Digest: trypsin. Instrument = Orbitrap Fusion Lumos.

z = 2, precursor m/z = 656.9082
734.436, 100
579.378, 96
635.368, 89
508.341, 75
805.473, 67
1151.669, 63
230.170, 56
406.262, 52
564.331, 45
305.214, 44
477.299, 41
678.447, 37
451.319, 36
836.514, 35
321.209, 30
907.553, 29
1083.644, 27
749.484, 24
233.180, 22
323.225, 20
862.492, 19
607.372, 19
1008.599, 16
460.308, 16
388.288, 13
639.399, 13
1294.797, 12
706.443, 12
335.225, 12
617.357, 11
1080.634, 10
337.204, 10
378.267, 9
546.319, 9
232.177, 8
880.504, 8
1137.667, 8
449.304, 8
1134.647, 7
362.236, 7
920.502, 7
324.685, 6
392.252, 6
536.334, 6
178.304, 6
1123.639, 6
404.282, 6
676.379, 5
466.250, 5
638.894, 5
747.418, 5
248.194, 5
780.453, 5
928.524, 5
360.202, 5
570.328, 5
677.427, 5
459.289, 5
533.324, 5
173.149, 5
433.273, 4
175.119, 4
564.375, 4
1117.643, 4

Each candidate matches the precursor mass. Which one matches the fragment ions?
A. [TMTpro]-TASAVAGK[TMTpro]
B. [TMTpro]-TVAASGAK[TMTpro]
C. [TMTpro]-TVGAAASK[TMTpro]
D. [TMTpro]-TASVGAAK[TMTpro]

Selected: A, [TMTpro]-TASAVAGK[TMTpro]. Count of matched b and y ions: 14 for A, 6 for B, 4 for C and 8 for D.

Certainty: high
What each peak is: 305.21: whole tag | 378.27: a1 | 406.26: b1 | 449.30: a2 | 451.32: y1 | 459.29: b2-18 | 477.30: b2 | 508.34: y2 | 536.33: a3 | 546.32: b3-18 | 564.33: b3 | 579.38: y3 | 607.37: a4 | 617.36: b4-18 | 635.37: b4 | 678.45: y4 | 706.44: a5 | 734.44: b5 | 749.48: y5 | 805.47: b6 | 836.51: y6 | 862.49: b7 | 907.55: y7